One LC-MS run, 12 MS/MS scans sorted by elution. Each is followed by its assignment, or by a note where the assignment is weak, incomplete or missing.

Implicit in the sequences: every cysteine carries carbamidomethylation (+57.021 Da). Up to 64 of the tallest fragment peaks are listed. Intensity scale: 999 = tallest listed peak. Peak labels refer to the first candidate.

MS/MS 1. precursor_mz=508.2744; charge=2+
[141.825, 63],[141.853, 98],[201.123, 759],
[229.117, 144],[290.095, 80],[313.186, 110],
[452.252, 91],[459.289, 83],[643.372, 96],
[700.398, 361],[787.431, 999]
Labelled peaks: y4 at 459.289; y6 +PS at 643.372; y7 +G at 700.398; y8 +S at 787.431; b2 +DI at 229.117; y6-H2O++ at 313.186; a2 at 201.123
Call: DISGPSPSKK
Probability: 90%
Mass error: -0.3 ppm; From protein: Methylthioribulose-1-phosphate dehydratase (APIP, Q96GX9); Protein's organism: Homo sapiens; Precursor neutral mass: 1014.534 Da

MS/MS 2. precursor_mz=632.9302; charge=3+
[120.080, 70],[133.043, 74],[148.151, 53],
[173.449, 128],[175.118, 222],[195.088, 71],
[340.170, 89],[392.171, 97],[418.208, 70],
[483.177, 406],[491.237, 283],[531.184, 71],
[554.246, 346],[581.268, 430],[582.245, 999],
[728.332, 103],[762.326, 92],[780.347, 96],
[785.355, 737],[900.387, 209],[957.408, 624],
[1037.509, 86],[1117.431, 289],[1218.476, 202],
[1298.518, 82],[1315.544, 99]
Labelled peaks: y1 +R at 175.118; y3 +QD at 418.208; y4 +Y at 581.268; y5 +F at 728.332; y6 +G at 785.355; y7 +D at 900.387; y8 +G at 957.408; y9 +C at 1117.431; y10 +T at 1218.476; y11 +P at 1315.544; b2 +HG at 195.088; b4 +QC at 483.177; b5 +V at 582.245; b7 +PT at 780.347; b7-H2O at 762.326; b12-H2O at 1298.518; internal PTCGD at 531.184; immonium F at 120.080; immonium C(cam) at 133.043
Call: HGQCVPTCGDGFYQDR
Probability: 99%
Mass error: +0.5 ppm; From protein: Extracellular matrix organizing protein FRAS1 (FRAS1, Q86XX4); Protein's organism: Homo sapiens; Precursor neutral mass: 1895.769 Da

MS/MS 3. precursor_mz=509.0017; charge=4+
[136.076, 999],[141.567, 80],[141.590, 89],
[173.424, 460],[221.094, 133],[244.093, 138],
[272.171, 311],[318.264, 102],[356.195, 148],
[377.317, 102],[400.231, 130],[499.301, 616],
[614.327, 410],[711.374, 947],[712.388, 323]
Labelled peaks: y2 +PR at 272.171; y3 +Q at 400.231; y4 +V at 499.301; y5 +D at 614.327; y6 +P at 711.374; y6++ at 356.195; b2 +YG at 221.094; internal GAD at 244.093; immonium Y at 136.076
Call: YGADVDVNHHLTPDVQPR
Probability: 90%
Mass error: +0.7 ppm; From protein: Ankyrin repeat and SOCS box protein 1 (ASB1, Q9Y576); Protein's organism: Homo sapiens; Precursor neutral mass: 2031.978 Da

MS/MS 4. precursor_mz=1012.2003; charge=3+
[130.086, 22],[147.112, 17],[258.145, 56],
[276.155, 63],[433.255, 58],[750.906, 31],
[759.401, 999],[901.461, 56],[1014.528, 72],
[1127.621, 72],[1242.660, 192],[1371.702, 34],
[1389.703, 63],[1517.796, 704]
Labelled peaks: y1 +K at 147.112; b13 at 1517.796; b13++ at 759.401; y1-NH3 at 130.086; y12-NH3 at 1371.702
Call: LPFTQHPEIFGLHENVDISKDLQQTK
Probability: 45%
Other contenders: PSPDFSKIAWFLVTSANLSKAAWGALEK, 10%; something else, 45%
The evidence is split between these peptides.
Precursor neutral mass: 3033.579 Da

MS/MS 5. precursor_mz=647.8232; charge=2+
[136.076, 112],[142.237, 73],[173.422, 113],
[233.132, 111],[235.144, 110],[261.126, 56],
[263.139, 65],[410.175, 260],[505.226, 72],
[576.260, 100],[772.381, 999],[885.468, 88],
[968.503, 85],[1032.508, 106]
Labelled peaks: y7 at 772.381; y8 +I at 885.468; b4 at 410.175
Call: QHSGIGHAM[+15.9949]VNK
Probability: 35%
Other contenders: something else, 65%
Precursor neutral mass: 1293.632 Da

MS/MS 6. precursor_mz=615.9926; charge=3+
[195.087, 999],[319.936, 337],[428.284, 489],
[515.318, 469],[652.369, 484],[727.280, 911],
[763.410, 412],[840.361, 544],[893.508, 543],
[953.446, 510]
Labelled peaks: y4 at 428.284; y5 +S at 515.318; y6 +H at 652.369; y8 +LQ at 893.508; b2 +GH at 195.087; b7 at 727.280; b8 +L at 840.361; b9 +L at 953.446; y7-NH3 at 763.410
Call: GHGDICSLLLQHSPALK
Probability: 90%
Mass error: -0.4 ppm; From protein: Ankyrin repeat domain-containing protein 39 (ANKRD39, Q53RE8); Protein's organism: Homo sapiens; Precursor neutral mass: 1844.956 Da

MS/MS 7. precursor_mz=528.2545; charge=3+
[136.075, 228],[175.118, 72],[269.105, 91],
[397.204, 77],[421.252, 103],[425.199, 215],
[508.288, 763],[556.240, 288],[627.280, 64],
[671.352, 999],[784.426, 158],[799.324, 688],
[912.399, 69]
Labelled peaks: y1 +R at 175.118; y3 +VF at 421.252; y4 +S at 508.288; y5 +Y at 671.352; y6 +I at 784.426; b2 +HM at 269.105; b4 +GV at 425.199; b5 +M at 556.240; b6 +A at 627.280; b8 +GD at 799.324; b9 +I at 912.399; a4 at 397.204; immonium Y at 136.075
Call: HMGVMAGDIYSVFR
Probability: 99%
Mass error: -1.0 ppm; From protein: Perilipin-2 (PLIN2, Q99541); Protein's organism: Homo sapiens; Precursor neutral mass: 1581.742 Da

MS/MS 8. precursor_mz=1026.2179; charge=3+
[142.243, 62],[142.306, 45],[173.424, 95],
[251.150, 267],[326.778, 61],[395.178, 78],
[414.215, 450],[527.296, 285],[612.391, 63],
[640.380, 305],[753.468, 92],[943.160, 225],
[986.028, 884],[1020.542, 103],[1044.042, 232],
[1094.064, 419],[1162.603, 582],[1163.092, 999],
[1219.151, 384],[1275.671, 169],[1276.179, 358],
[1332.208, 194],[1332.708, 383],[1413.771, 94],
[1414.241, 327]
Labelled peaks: y18++ at 986.028; y20++ +TD at 1094.064; y21++ +H at 1162.603; y22++ +L at 1219.151; y23++ +L at 1275.671; y24++ +L at 1332.208; y25++ +Y at 1413.771; b2 +LH at 251.150; b3 +Y at 414.215; b4 +L at 527.296; b5 +L at 640.380; b6 +L at 753.468; a5 at 612.391; precursor-NH3+++ at 1020.542; y23++ isotope at 1276.179; y24++ isotope at 1332.708
Call: LHYLLLHTDGPLASSWRHYIAIMAAAR
Probability: 90%
Mass error: +2.9 ppm; From protein: Sestrin-2 (SESN2, P58004); Protein's organism: Homo sapiens; Precursor neutral mass: 3075.632 Da

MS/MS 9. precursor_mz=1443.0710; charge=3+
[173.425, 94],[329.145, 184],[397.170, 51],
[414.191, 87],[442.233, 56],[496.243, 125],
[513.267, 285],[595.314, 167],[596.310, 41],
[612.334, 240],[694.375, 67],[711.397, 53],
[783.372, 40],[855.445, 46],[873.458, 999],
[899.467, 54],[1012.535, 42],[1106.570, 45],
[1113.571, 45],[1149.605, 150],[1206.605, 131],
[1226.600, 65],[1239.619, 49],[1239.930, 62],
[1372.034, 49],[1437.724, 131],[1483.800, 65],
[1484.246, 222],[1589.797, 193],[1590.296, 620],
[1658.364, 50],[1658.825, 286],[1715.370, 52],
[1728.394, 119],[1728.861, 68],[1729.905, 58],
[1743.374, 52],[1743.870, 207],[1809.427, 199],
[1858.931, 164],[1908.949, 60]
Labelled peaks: y8 at 873.458; y11 +HTD at 1226.600; y26++ at 1589.797; y29++ +GLH at 1743.374; b3 +VDN at 329.145; b4 +L at 442.233; b5 +A at 513.267; b6 +V at 612.334; b7 +V at 711.397; b9 +MG at 899.467; b11 +LH at 1149.605; y8-H2O at 855.445; b5-NH3 at 496.243; b6-NH3 at 595.314; b7-NH3 at 694.375; y26++ isotope at 1590.296; y29++ isotope at 1743.870
Call: VDNLAVVMGLHPDYFTSFWRLHYLLLHTDGPLASSWR
Probability: 90%
Mass error: +1.7 ppm; From protein: Sestrin-2 (SESN2, P58004); Protein's organism: Homo sapiens; Precursor neutral mass: 4326.191 Da

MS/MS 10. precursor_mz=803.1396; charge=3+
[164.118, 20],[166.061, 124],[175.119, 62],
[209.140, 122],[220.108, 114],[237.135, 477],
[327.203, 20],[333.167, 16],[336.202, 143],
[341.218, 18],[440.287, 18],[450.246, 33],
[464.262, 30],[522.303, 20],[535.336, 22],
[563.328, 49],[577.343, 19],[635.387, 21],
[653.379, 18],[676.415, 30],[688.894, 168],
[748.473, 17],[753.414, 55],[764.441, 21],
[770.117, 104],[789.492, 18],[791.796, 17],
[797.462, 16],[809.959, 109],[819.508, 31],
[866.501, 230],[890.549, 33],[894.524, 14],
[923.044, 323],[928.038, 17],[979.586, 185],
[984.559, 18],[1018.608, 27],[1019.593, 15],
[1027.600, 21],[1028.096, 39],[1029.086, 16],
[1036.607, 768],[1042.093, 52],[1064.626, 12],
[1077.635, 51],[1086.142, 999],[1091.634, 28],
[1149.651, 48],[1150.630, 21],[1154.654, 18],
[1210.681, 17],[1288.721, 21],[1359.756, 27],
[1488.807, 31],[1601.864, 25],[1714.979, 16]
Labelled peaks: y1 +R at 175.119; y4 +YAL at 522.303; y5 +L at 635.387; y6 +L at 748.473; y7 +A at 819.508; y8 +A at 890.549; y9 +Q at 1018.608; y10 +M at 1149.651; y11++ +R at 653.379; y12++ +A at 688.894; y13++ +E at 753.414; y14++ +L at 809.959; y15++ +L at 866.501; y16++ +L at 923.044; y17++ +L at 979.586; y18++ +N at 1036.607; y19++ +V at 1086.142; y20+++ +H at 770.117; b2 +VH at 237.135; b3 +V at 336.202; b4 +N at 450.246; b5 +L at 563.328; b6 +L at 676.415; b7 +L at 789.492; y11-NH3 at 1288.721; y12-NH3 at 1359.756; y13-NH3 at 1488.807; y15-NH3 at 1714.979; y18-H2O++ at 1027.600; y18-NH3++ at 1028.096; y19-NH3++ at 1077.635; a2 at 209.140; a5 at 535.336; precursor-NH3+++ at 797.462; internal VNL at 327.203; internal NLL at 341.218; internal VNLL at 440.287; internal HVNL at 464.262
Call: VHVNLLLLEARMQAALLYALR
Probability: 99%
Mass error: +1.5 ppm; From protein: Sestrin-2 (SESN2, P58004); Protein's organism: Homo sapiens; Precursor neutral mass: 2406.397 Da

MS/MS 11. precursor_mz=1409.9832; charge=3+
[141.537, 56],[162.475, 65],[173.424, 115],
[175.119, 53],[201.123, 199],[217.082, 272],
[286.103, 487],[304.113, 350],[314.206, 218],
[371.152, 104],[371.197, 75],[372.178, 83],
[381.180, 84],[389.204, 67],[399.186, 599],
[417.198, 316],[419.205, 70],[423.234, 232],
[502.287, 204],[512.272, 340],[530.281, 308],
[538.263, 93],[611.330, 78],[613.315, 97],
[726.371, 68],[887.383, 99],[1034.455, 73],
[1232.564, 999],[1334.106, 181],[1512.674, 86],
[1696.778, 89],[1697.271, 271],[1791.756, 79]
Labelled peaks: y1 +R at 175.119; y3 +FT at 423.234; y4 +D at 538.263; y7 +GYE at 887.383; y8 +F at 1034.455; y10 +PT at 1232.564; b2 +SE at 217.082; b3 +S at 304.113; b4 +L at 417.198; b5 +L at 530.281; b3-H2O at 286.103; b4-H2O at 399.186; b5-H2O at 512.272; a4 at 389.204; a5 at 502.287; internal SL at 201.123; internal SLL at 314.206; internal PSPH at 419.205
Call: SESLLVTPSADILEPSPHPDM[+15.9949]LCFVEDPTFGYEDFTR
Probability: 90%
Mass error: -1.5 ppm; From protein: Sestrin-2 (SESN2, P58004); Protein's organism: Homo sapiens; Precursor neutral mass: 4226.928 Da

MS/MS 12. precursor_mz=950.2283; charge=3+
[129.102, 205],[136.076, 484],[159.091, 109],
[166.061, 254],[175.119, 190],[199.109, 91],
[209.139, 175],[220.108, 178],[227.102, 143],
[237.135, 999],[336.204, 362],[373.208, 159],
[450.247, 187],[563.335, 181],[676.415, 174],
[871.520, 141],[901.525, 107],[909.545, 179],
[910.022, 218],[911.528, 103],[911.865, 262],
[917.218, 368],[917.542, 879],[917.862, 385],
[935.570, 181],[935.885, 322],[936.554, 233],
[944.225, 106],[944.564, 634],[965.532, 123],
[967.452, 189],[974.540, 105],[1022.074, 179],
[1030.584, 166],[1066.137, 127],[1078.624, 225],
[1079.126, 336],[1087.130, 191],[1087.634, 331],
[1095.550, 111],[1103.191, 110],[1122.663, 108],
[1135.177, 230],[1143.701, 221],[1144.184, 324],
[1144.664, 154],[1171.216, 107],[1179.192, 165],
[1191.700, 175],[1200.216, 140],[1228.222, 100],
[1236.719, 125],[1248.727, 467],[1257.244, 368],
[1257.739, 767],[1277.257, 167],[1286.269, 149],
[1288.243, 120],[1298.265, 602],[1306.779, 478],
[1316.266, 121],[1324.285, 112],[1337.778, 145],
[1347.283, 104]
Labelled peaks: y1 +R at 175.119; y18++ at 1030.584; y19++ +L at 1087.130; y21++ +LL at 1200.216; y22++ +N at 1257.244; y23++ +V at 1306.779; y23+++ at 871.520; b2 +VH at 237.135; b3 +V at 336.204; b4 +N at 450.247; b5 +L at 563.335; b6 +L at 676.415; b24++ at 1337.778; y17-NH3++ at 965.532; y18-NH3++ at 1022.074; y19-NH3++ at 1078.624; y20-NH3++ at 1135.177; y21-NH3++ at 1191.700; y22-NH3++ at 1248.727; y23-NH3++ at 1298.265; a2 at 209.139; precursor-H2O+++ at 944.225; precursor-NH3+++ at 944.564; immonium Y at 136.076; y19-NH3++ isotope at 1079.126; y19++ isotope at 1087.634; y22++ isotope at 1257.739
Call: VHVNLLLLEARMQAALLYALRAITR
Probability: 90%
Mass error: -0.1 ppm; From protein: Sestrin-2 (SESN2, P58004); Protein's organism: Homo sapiens; Precursor neutral mass: 2847.663 Da

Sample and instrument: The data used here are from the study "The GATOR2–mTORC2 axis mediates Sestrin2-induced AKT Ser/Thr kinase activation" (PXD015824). Sampled organism(s): Homo sapiens. The study asks how Sestrin2 activates AKT in liver cells and whether it acts through GATOR2 and mTORC2. HepG2 cells were transduced with adenovirus expressing GFP (control) or Flag-Sestrin2, and Flag immunoprecipitates were analysed by LC-MS/MS to identify Sestrin2 interaction partners. Experimental condition: strain: HepG2; material: cell lysate; extract: anti-Flag pull-down; time: 24 h after adenovirus. Protease for the digest: trypsin. Fragmentation was carried out by HCD, with Orbitrap Fusion as the instrument.